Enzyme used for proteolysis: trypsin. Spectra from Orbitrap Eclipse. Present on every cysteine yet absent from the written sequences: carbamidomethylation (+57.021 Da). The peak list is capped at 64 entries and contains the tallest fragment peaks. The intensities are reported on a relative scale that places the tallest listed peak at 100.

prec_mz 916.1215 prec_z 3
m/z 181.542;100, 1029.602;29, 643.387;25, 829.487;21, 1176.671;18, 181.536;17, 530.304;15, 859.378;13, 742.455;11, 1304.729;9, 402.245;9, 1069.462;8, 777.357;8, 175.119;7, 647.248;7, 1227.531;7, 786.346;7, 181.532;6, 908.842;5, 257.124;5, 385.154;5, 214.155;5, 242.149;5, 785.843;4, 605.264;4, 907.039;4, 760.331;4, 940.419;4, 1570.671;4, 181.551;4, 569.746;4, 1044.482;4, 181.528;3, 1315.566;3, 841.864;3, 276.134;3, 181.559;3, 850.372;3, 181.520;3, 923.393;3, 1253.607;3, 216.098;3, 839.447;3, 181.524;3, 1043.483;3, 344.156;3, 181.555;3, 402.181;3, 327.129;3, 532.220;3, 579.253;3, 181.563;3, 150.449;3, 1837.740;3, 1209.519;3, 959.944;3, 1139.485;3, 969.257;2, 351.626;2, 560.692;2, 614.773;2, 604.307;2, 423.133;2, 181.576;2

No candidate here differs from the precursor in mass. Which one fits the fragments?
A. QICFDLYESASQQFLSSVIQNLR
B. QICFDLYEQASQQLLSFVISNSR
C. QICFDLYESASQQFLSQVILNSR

The peptide is QICFDLYESASQQFLSSVIQNLR (A). b and y ions matched in the spectrum: 17 for A, 7 for B and 13 for C.

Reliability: confident
Assignments: 175.119 (y1); 214.155 (a2); 216.098 (int SQ); 242.149 (b2); 257.124 (int QQ); 276.134 (int QF); 344.156 (int SQQ); 385.154 (b3-NH3); 402.181 (b3); 402.245 (y3); 423.133 (int CFD); 530.304 (y4); 532.220 (b4-NH3); 643.387 (y5); 647.248 (b5-NH3); 742.455 (y6); 760.331 (b6-NH3); 777.357 (b6); 829.487 (y7); 839.447 (y15^2); 923.393 (b7-NH3); 940.419 (b7); 1029.602 (y9); 1069.462 (b8); 1176.671 (y10); 1209.519 (b10-H2O); 1227.531 (b10); 1304.729 (y11); 1570.671 (b13)